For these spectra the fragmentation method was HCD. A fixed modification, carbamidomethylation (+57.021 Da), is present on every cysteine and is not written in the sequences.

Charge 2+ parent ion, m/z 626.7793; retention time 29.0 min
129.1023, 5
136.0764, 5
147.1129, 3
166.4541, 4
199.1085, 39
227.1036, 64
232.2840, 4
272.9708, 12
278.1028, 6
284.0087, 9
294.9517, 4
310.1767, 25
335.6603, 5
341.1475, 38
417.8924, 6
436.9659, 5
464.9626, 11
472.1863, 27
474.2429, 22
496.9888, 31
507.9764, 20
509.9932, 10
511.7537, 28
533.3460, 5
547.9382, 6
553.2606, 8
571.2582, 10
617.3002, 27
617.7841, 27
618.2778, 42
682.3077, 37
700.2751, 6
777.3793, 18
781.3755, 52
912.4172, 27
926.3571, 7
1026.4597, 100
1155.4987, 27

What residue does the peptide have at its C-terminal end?
Lysine, symbol K.

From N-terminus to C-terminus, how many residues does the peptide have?
It has 10 residues.

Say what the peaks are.
y1-H2O: 129.10
immonium Y: 136.08
y1: 147.11
a2: 199.11
b2: 227.10
y2: 310.18
b3: 341.15
b4: 472.19
y4: 553.26
b5: 571.26
prec-H2O^2: 617.78
y5: 682.31
y6: 781.38
y7: 912.42
b8-NH3: 926.36
y8: 1026.46
y9: 1155.50

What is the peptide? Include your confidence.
{"PENMVENEYK": 0.99}

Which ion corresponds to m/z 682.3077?
The peak at m/z 682.3077 belongs to y5, i.e. the last 5 residues (ENEYK), charge 1+.